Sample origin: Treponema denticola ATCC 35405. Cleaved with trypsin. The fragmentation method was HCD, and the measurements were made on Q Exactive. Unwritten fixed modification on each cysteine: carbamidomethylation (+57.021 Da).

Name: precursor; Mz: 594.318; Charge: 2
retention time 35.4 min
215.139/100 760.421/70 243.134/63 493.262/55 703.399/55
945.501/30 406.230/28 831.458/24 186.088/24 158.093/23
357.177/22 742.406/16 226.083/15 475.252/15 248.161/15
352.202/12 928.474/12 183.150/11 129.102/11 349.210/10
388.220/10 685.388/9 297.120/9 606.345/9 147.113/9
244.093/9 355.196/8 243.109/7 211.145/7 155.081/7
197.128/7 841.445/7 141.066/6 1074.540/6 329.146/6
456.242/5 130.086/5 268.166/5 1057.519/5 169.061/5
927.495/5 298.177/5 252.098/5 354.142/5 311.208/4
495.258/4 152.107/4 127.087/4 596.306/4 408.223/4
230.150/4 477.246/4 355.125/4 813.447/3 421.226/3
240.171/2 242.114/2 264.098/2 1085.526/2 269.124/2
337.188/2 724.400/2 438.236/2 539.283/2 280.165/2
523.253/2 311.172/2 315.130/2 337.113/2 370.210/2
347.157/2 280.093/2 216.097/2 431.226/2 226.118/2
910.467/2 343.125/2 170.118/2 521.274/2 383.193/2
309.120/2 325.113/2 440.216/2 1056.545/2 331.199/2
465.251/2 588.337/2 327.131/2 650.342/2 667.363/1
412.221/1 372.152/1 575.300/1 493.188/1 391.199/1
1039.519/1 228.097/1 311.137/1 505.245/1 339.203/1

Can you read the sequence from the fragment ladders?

From precursor m/z 594.318 and charge 2+, the neutral mass comes to 1186.621 Da.

Beginning at water plus a proton (19.018), read the y ions from the C-terminus:
y1 147.113: +128.095 = K
y2 248.161: +101.048 = T
y3 349.210: +101.049 = T
y4 406.230: +57.020 = G
y5 493.262: +87.032 = S
y6 606.345: +113.083 = L/I
y7 703.399: +97.054 = P
y8 760.421: +57.022 = G
y9 831.458: +71.037 = A
y10 945.501: +114.043 = N
y11 1074.540: +129.039 = E
Whole peptide (MH+) minus the last y ion: 113.09 = L/I

Take a proton (1.007) as the start and read the b series from the N-terminus:
b2 243.134: +242.127 = a gap consistent with E + L/I, or K + N
b3 357.177: +114.043 = N

Sequence matched: LENAGPLSGTTK (theoretical mass 1186.619 Da). The masses do not tell L from I, so that choice is not read from the ladders.

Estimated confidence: almost certain, 99%
Peak assignments: 127.087 int. GP-CO | 129.102 y1-H2O | 130.086 y1-NH3 | 147.113 y1 | 155.081 int. GP | 158.093 int. NA-CO | 183.150 int. PL-CO | 186.088 int. NA | 211.145 int. PL | 215.139 a2 | 216.097 int. EN-CO | 226.083 int. EN-H2O | 226.118 int. AGP | 230.150 y2-H2O | 243.109 int. NAG | 243.134 b2 | 244.093 int. EN | 248.161 y2 | 268.166 int. GPL | 280.165 int. PLS-H2O | 297.120 int. ENA-H2O | 298.177 int. PLS | 315.130 int. ENA | 331.199 y3-H2O | 339.203 int. AGPL | 347.157 int. SGTT | 349.210 y3 | 352.202 y7++ | 355.196 int. GPLS | 357.177 b3 | 372.152 int. ENAG | 388.220 y4-H2O | 406.230 y4 | 475.252 y5-H2O | 493.262 y5 | 588.337 y6-H2O | 606.345 y6 | 685.388 y7-H2O | 703.399 y7 | 742.406 y8-H2O | 760.421 y8 | 813.447 y9-H2O | 831.458 y9 | 927.495 y10-H2O | 928.474 y10-NH3 | 945.501 y10 | 1057.519 y11-NH3 | 1074.540 y11